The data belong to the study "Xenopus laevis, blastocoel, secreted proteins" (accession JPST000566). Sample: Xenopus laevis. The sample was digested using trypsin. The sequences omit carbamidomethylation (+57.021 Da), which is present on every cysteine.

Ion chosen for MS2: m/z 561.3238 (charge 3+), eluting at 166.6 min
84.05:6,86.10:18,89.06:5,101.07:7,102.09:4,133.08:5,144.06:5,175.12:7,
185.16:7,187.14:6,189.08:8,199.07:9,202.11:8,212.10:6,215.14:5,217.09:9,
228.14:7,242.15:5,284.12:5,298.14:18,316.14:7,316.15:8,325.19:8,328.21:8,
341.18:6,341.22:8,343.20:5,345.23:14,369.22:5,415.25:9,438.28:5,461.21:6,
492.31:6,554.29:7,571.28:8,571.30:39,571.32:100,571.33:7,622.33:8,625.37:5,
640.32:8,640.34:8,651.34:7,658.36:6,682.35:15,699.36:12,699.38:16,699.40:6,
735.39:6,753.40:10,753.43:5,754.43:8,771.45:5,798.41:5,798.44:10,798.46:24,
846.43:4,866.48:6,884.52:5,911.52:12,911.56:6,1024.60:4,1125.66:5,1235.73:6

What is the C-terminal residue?
It is arginine (R).

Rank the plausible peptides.
1. DTVIQTILVQPEGIR, firm

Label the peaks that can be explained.
- y5+, 571.32
- b3-H2O+, 298.14
- imm(L/I), 86.10
- y6+, 699.38
- y6-NH3+, 682.35
- y3+, 345.23
- y8+, 911.52
- b7-H2O+, 753.40
- y7+, 798.44
- b2+, 217.09
- b2-H2O+, 199.07
- b3+, 316.15
- a2+, 189.08
- int(VQP), 325.19
- b6-H2O+, 640.34
- y3-NH3+, 328.21
- b7-NH3+, 754.43
- int(VIQ), 341.22
- imm(Q), 101.07
- int(VQ), 228.14
- y5-NH3+, 554.29
- y1+, 175.12
- y6-H2O++, 341.18
- b6+, 658.36
- b8-H2O+, 866.48
- y11-H2O+, 1235.73
- imm(E-H2O), 84.05
- int(TI-CO), 187.14
- b8+, 884.52
- int(LVQP), 438.28
- y10+, 1125.66
- int(IQT), 343.20
- int(PEG), 284.12
- int(IQ), 242.15
- int(TI), 215.14
- b7+, 771.45
- y9+, 1024.60